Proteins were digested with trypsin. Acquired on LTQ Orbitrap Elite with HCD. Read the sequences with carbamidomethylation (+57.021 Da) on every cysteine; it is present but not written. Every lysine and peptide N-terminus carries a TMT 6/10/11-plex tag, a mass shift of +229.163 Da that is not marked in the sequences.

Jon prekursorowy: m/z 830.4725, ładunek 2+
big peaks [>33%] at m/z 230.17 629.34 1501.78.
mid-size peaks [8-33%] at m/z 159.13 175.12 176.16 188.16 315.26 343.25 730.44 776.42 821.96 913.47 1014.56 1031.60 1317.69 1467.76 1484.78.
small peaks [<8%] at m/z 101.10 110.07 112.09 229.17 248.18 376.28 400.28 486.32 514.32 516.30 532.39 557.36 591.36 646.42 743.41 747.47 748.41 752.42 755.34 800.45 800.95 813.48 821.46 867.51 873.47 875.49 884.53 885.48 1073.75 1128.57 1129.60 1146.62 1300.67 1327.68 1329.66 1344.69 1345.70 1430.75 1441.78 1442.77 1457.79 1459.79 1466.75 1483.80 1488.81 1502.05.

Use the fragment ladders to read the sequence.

Precursor m/z = 830.4725, charge = 2+, neutral mass = 1658.930 Da.

y ladder (C-terminus first), start = water + proton (19.018):
y1 175.12: +156.10 = R
y3 646.42: +471.30 = a gap that could be K(+229.16) + N
y4 747.47: +101.05 = T
y5 884.53: +137.06 = H
y6 1031.60: +147.07 = F
y7 1146.62: +115.02 = D
y9 1317.69: +171.07 = a gap that could be G + N
How far from the last y ion to MH+? 342.25 = L/I with the terminal +229.16

Series: b; read from: N-terminus; start: a proton (1.007):
b1 343.25: +342.24 = L/I with the terminal +229.16
b2 400.28: +57.03 = G
b3 514.32: +114.04 = N
b5 776.42: +262.10 = a gap that could be D + F, or M + M
b6 913.47: +137.05 = H
b8 1128.57: +215.10 = a gap that could be N + T, or Q + S
The whole peptide (MH+ - H2O) lies 513.36 above the last b ion, matching a gap that could be K(+229.16) + R

Given the precursor mass, the b ion at 1128.57 and the y ion at 646.42 break bonds that are 114.04 apart: N
Given the precursor mass, the b ion at 1128.57 and the y ion at 175.12 break bonds that are 357.25 apart: K(+229.16)

It matches LGNDFHTNKR, which is 1658.926 Da by calculation. The mass differences alone cannot distinguish L from I.

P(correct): 99%
Fragment annotation:
175.12  y1 +R
646.42  y3 +NK
747.47  y4 +T
884.53  y5 +H
1031.60  y6 +F
516.30  y6 2+
1146.62  y7 +D
1317.69  y9 +GN
343.25  b1 +L
400.28  b2 +G
514.32  b3 +N
776.42  b5 +DF
913.47  b6 +H
1128.57  b8 +TN
743.41  b9 2+ +K
730.44  y4-NH3
867.51  y5-NH3
1129.60  y7-NH3
1300.67  y9-NH3
315.26  a1
486.32  a3
885.48  a6
821.46  precursor-H2O 2+
821.96  precursor-NH3 2+
110.07  immonium H
112.09  immonium R-NH3
230.17  cleaved tag